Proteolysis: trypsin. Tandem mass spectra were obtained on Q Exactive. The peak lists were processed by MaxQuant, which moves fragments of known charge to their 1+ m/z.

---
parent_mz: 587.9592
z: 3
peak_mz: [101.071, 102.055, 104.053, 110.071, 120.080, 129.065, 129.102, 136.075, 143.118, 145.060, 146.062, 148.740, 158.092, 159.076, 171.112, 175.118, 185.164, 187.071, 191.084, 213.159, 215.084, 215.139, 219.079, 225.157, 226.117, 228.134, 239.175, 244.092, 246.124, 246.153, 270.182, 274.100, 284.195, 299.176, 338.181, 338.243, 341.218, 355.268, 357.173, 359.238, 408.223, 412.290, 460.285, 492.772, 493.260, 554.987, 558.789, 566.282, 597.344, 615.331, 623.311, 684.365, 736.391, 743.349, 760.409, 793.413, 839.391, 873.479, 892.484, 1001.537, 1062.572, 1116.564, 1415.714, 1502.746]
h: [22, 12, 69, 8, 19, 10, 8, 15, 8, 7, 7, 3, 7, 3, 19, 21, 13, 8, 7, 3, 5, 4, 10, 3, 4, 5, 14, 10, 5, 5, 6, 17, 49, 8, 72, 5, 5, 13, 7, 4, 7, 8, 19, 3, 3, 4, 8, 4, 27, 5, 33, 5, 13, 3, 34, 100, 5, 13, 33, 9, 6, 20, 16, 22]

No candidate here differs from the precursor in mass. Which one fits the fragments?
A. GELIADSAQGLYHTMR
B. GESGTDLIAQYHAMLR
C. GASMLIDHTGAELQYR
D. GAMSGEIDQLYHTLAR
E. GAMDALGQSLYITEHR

GAMSGEIDQLYHTLAR, labeled D. The number of matched b and y ions is 2 for A, 3 for B, 4 for C, 15 for D and 3 for E.

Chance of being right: 0.99
What each peak is: imm. M 104.053, y6 760.409, y5 597.344, a2 101.071, y13 1502.746, y1 175.118, y9 1116.564, y4 460.285, SGE internal 274.100, y12 1415.714, imm. Y 136.075, y7 873.479, imm. E 102.055, b2 129.065, y8 1001.537, imm. H 110.071, y9^2 558.789, y5^2 299.176, y1-NH3 158.092, IDQ internal 357.173, y10^2 615.331, y2 246.153, y3 359.238, y8-NH3^2 492.772